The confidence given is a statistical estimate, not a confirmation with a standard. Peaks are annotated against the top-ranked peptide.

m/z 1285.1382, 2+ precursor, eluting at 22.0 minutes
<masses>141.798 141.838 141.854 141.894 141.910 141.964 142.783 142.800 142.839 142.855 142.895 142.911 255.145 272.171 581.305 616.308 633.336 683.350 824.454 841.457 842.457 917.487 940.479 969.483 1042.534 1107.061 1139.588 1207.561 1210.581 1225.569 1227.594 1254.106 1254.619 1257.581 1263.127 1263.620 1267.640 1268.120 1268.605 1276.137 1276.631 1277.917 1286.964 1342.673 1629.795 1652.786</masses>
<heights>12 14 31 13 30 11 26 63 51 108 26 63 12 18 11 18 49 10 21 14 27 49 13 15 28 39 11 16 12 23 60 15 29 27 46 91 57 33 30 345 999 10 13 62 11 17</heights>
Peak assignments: y2 +PR = 272.171, y5 +PYT = 633.336, y8 +GNI = 917.487, y12 = 1342.673, y15 +GTE = 1629.795, y19++ = 1042.534, y20++ +E = 1107.061, b8 = 940.479, b11 +GTE = 1227.594, b15 = 1652.786, y2-NH3 = 255.145, y5-NH3 = 616.308, y7-H2O = 842.457, y18-H2O++ = 969.483, b11-NH3 = 1210.581, prec-H2O++ = 1276.137, prec-NH3++ = 1276.631
Candidates, best first:
* QVEEQIGRGTEPQAEGNIPYTPR [0.90]
Modifications: none
Molecular formula: C109H173N33O39
Theoretical neutral mass: 2568.2568 Da
Precursor mass error: +1.9 ppm
Source protein: ATPase AAA-2 domain protein (Amuc_0059, B2ULB6)
Residues: 61-83
Protein's organism: Akkermansia muciniphila
Measured neutral mass: 2568.262 Da

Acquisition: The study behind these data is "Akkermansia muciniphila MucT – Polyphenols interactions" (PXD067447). Material from Akkermansia muciniphila ATCC BAA-835 was analysed. Sample details: strain: MucT (ATCC BAA-835); material: cells; medium: basal medium; treatment: vehicle control; time: 21 h. The digest was prepared with trypsin. MS instrument: Orbitrap Exploris 480 | fragmentation: HCD.